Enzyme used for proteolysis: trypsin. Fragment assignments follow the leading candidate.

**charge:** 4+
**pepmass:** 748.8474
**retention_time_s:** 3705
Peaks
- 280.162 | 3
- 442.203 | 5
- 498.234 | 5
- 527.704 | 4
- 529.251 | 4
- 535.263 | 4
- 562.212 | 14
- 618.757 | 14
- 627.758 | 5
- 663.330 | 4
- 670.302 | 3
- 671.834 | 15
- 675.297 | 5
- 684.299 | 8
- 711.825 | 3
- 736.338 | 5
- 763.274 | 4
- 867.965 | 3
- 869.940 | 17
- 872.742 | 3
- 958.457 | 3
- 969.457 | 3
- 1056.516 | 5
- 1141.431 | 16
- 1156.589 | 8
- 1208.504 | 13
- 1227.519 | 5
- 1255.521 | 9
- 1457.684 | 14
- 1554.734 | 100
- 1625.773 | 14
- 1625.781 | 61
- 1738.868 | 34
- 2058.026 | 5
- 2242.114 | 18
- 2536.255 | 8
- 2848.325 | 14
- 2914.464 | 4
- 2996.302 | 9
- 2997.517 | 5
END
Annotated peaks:
int. PDWV 498.23
b10(2+) 527.70
y4 535.26
b11-H2O(2+) 562.21
b12-H2O(2+) 618.76
b12(2+) 627.76
y11-NH3(2+) 663.33
y11(2+) 671.83
b13-H2O(2+) 675.30
b13(2+) 684.30
y15(2+) 869.94
y8 958.46
b11 1141.43
y10 1156.59
y12 1457.68
y13 1554.73
y14 1625.78
y15 1738.87
y25 2848.33
Proposed peptide: SGSFYHTC[+57.0215]GGSLIAPDWVVTAGH[+57.0215]C[+57.0215]ISR, 35%
Neutral mass: 2991.360 Da